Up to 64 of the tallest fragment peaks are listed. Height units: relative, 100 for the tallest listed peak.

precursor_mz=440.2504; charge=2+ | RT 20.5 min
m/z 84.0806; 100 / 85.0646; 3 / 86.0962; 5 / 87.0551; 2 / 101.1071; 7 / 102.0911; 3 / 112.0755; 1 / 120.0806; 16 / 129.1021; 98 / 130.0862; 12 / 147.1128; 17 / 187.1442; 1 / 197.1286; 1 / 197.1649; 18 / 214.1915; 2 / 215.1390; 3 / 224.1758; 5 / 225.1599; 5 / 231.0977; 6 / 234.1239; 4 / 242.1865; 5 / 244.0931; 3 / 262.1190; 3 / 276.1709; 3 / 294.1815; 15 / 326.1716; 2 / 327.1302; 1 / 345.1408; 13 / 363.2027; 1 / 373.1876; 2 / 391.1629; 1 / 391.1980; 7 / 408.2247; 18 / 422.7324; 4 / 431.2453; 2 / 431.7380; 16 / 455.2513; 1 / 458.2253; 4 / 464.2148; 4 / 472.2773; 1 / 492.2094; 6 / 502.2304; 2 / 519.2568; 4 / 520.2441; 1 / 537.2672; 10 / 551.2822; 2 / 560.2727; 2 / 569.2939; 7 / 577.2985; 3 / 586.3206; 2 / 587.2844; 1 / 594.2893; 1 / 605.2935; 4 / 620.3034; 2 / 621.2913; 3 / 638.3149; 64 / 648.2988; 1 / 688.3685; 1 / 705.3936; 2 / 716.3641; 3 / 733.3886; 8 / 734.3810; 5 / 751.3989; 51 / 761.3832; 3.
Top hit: KLTENFK, 99%
PTMs: none; Calculated monoisotopic mass: 878.4862 Da; Error: +0.1 ppm; Intensity explained: 89%; Bond coverage: 6 of 6
Ions assigned: 84.0806 (immonium K-NH3), 86.0962 (immonium L/I), 87.0551 (immonium N), 101.1071 (a1), 120.0806 (immonium F), 129.1021 (y1-H2O), 130.0862 (y1-NH3), 147.1128 (y1), 187.1442 (internal LT-CO), 197.1286 (internal LT-H2O), 214.1915 (a2), 215.1390 (internal LT), 224.1758 (b2-H2O), 225.1599 (b2-NH3), 231.0977 (internal TE), 234.1239 (internal NF-CO), 242.1865 (b2), 244.0931 (internal EN), 262.1190 (internal NF), 276.1709 (y2-H2O), 294.1815 (y2), 327.1302 (internal TEN-H2O), 345.1408 (internal TEN), 391.1629 (internal ENF), 391.1980 (y3-NH3), 408.2247 (y3), 431.2453 (prec-H2O(2+)), 431.7380 (prec-NH3(2+)), 455.2513 (b4-NH3), 458.2253 (internal LTEN), 472.2773 (b4), 492.2094 (internal TENF), 519.2568 (y4-H2O), 520.2441 (y4-NH3), 537.2672 (y4), 569.2939 (b5-NH3), 586.3206 (b5), 620.3034 (y5-H2O), 621.2913 (y5-NH3), 638.3149 (y5), 705.3936 (a6), 716.3641 (b6-NH3), 733.3886 (b6), 751.3989 (y6)

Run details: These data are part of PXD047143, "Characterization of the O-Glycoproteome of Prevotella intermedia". The sample was prepared from Prevotella intermedia ATCC 25611 = DSM 20706. The sample: strain: ATCC 25611. Cleavage enzyme: trypsin. Analysis was carried out on Orbitrap Fusion Lumos.